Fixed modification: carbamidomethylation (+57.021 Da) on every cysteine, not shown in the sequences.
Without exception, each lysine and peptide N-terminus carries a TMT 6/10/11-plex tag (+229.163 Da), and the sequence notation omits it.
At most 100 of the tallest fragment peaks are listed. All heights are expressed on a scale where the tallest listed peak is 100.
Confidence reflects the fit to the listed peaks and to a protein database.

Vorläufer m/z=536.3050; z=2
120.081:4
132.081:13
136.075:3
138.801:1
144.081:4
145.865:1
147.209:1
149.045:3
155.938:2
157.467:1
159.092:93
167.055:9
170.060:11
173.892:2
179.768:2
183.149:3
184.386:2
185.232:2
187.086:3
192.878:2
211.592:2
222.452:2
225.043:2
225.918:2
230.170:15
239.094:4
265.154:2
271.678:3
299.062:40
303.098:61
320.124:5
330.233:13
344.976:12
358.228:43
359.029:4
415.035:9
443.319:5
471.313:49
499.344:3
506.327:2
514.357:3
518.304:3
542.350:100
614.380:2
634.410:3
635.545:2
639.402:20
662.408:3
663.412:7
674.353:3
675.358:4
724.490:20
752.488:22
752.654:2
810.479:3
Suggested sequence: QLAPIWD
Conf.: 85%
Close rivals: other (confidence 15%)
Modifications: only the fixed ones; Calculated mass: 1070.5963 Da; Precursor error: -0.8 ppm; Intensity explained: 61%; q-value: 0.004; Protein's organism: Homo sapiens; Measured neutral mass: 1070.595 Da; Stretches of unproven order: W6-D7
Peak identities: 159.09 is W immonium, 230.17 is cleaved tag, 320.12 is y2, 330.23 is a1, 358.23 is b1, 443.32 is a2, 471.31 is b2, 514.36 is a3, 542.35 is b3, 639.40 is b4, 724.49 is a5, 752.49 is b5

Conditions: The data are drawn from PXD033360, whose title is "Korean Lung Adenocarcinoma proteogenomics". The sample comes from Homo sapiens. Sample details: material: lung tissue; clinical group: never-smoker lung adenocarcinoma without EGFR or ALK alteration; extract: tryptic peptides, high-pH reversed-phase fraction, global proteome; fraction: 12. Protease: trypsin. Tandem mass spectra were obtained on Q Exactive by means of HCD fragmentation.